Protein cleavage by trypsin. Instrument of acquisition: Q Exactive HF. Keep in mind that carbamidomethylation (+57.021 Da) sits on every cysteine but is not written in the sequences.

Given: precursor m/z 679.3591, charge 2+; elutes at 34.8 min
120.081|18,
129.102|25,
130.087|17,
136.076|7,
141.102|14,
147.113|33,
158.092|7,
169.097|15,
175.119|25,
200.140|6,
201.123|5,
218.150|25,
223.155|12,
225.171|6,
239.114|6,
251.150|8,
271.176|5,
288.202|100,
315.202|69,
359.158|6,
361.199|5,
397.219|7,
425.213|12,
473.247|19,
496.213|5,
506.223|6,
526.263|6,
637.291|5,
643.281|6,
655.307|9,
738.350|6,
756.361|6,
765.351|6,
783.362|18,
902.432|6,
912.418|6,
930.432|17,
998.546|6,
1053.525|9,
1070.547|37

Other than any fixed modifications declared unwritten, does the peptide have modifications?
Negative.

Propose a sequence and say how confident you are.
SSIHTEQFIPAK
Estimated confidence: near certain

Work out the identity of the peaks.
ion	m/z
y1	147.113
y2	218.150
y3	315.202
b4	425.213
b5	526.263
b6	655.307
b7	783.362
b8	930.432
y1-H2O	129.102
y1-NH3	130.087
y2-H2O	200.140
y2-NH3	201.123
y9-NH3	1053.525
b6-H2O	637.291
b7-H2O	765.351
b8-H2O	912.418
a4	397.219
a8	902.432
int PA-CO	141.102
int PA	169.097
int IH-CO	223.155
int HT	239.114
int IH	251.150
int TEQ	359.158
int HTEQ	496.213
int TEQF	506.223
immonium F	120.081

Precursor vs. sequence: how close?
The expected m/z is 679.3592, making the error -0.1 ppm.

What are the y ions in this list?
y1, y2 and y3.